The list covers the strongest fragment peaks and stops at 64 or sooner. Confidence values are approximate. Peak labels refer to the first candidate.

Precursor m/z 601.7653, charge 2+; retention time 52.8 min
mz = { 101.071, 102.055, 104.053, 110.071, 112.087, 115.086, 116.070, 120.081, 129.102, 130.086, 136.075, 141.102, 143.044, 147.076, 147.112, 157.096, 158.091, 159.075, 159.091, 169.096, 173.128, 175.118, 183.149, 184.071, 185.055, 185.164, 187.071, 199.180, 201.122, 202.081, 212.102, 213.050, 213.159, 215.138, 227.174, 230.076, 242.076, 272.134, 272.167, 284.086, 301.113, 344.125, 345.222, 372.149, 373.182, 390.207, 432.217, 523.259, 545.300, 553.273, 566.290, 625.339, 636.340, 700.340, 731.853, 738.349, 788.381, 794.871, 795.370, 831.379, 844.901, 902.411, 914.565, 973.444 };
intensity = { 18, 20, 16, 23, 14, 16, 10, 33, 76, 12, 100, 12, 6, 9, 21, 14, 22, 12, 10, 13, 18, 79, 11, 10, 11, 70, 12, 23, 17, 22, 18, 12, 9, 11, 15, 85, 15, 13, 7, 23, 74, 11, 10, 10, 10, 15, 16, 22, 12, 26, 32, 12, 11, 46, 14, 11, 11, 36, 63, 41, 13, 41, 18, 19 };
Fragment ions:
ion	m/z
imm Y	136.075
b2	230.076
y1	175.118
b3	301.113
y5	700.340
y7	902.411
y6	831.379
imm F	120.081
y4	553.273
b3-NH3	284.086
a2	202.081
y1-NH3	158.091
y8	973.444
imm M	104.053
y3	390.207
imm R-NH3	112.087
y2-NH3	272.134
b2-NH3	213.050
internal-DA-CO	159.075
internal-DA	187.071
y3-NH3	373.182
b4	372.149
Call: NDAAMFYTNR, 99%
PTMs: none | Calculated monoisotopic mass: 1201.5186 Da | Mass error: -2.1 ppm | Matched intensity: 48% | Cleavages seen: 7 of 9 | Organism: Homo sapiens | Measured neutral mass: 1201.516 Da | Residues whose order the peaks leave open: N1-D2, T8-N9

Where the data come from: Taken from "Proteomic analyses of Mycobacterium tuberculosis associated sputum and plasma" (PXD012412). Organisms in this study: Mycobacterium tuberculosis and Homo sapiens. Recorded for this sample: extract: FASP tryptic digest. The digest was prepared with trypsin. Mass spectrometer Q Exactive, fragmentation HCD.